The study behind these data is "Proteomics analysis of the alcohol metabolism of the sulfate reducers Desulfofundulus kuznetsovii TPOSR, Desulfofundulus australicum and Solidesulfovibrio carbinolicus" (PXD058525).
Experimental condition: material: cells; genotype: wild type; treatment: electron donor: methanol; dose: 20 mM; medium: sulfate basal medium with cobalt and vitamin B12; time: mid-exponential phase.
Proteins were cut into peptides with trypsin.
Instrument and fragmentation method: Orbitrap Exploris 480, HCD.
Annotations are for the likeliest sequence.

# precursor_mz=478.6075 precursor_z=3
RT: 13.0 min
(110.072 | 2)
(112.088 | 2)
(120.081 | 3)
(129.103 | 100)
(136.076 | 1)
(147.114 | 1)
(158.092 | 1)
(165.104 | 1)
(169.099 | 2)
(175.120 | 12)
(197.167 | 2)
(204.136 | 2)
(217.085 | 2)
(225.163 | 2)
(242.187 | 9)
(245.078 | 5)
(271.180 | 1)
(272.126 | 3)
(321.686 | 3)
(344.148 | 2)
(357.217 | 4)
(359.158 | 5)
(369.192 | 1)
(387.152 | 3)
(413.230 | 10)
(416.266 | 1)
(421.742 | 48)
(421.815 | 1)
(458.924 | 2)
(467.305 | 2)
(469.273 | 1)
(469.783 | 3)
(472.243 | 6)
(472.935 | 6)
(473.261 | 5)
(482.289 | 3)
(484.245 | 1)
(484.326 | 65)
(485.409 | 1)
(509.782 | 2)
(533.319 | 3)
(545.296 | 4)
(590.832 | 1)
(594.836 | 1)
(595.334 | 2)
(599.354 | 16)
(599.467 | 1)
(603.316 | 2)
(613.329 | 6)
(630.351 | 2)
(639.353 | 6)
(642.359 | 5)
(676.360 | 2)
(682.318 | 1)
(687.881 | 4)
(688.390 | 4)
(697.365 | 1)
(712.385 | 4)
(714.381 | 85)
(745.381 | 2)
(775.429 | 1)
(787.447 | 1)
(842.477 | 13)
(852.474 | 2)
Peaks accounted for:
175.120	y1 +R
416.266	y4 +AVA
642.359	y6 +PE
321.686	y6++
533.319	y10++
590.832	y11++ +D
639.353	y12++ +P
369.192	b3 +RPD
509.782	b9++
545.296	b10++ +A
594.836	b11++ +V
630.351	b12++ +A
158.092	y1-NH3
676.360	b6-NH3
775.429	b7-NH3
472.935	parent-NH3+++
112.088	R-NH3 immonium
595.334	b11++ isotope
Rank 1: RPDRPAVPEAVAR
ID confidence: 0.90
Modifications: none
Theoretical neutral mass: 1432.7899 Da
Explained intensity: 11%
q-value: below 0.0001
Source protein: ATP-dependent helicase (C3Y92_09755, A0A4V0YQU2)